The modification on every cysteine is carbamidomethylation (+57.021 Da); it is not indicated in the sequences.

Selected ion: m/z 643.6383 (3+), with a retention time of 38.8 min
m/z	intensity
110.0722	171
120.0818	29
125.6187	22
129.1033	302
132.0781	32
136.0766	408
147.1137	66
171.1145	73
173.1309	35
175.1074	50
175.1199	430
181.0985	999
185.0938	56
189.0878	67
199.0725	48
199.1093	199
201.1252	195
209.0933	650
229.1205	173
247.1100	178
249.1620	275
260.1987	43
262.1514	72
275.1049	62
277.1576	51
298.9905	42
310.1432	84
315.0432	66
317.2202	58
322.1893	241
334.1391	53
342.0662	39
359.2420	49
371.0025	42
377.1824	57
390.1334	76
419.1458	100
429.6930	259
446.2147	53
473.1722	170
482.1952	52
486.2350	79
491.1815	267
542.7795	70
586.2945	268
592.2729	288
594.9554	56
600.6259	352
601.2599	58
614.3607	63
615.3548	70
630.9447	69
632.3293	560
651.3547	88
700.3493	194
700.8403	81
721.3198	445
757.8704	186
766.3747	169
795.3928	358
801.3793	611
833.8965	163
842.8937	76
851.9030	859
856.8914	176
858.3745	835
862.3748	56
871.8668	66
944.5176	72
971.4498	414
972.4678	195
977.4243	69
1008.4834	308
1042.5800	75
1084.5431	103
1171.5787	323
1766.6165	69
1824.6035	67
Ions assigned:
- 175.1199: y1 +R
- 377.1824: y3 +SD
- 592.2729: y5 +SQ
- 721.3198: y6 +E
- 858.3745: y7 +H
- 429.6930: y7++
- 971.4498: y8 +L
- 486.2350: y8++
- 1084.5431: y9 +L
- 542.7795: y9++
- 1171.5787: y10 +S
- 586.2945: y10++
- 700.3493: y12++ +DI
- 757.8704: y13++ +D
- 801.3793: y14++ +S
- 851.9030: y15++ +T
- 600.6259: y16+++ +P
- 842.8937: y15-H2O++
- 209.0933: b2-H2O
- 310.1432: b3-H2O
- 199.1093: a2
- 173.1309: int IS-CO
- 189.0878: int TS
- 201.1252: int IS
- 229.1205: int DI
- 419.1458: int TSDD
- 110.0722: H immonium
Candidate peptides:
#1 (+42.01)-SPTSDDISLLHESQSDR - very high, 99%
Chemical formula: C78H125N23O34
Error: +8.9 ppm
Cleavages seen: 13 of 16
From protein: RING finger protein 11 (RNF11, Q9Y3C5)
Position in protein: 7-23
Taxon: Homo sapiens
Measured neutral mass: 1927.893 Da

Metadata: The sample is from Homo sapiens. The digestion used trypsin. Fragmented using HCD.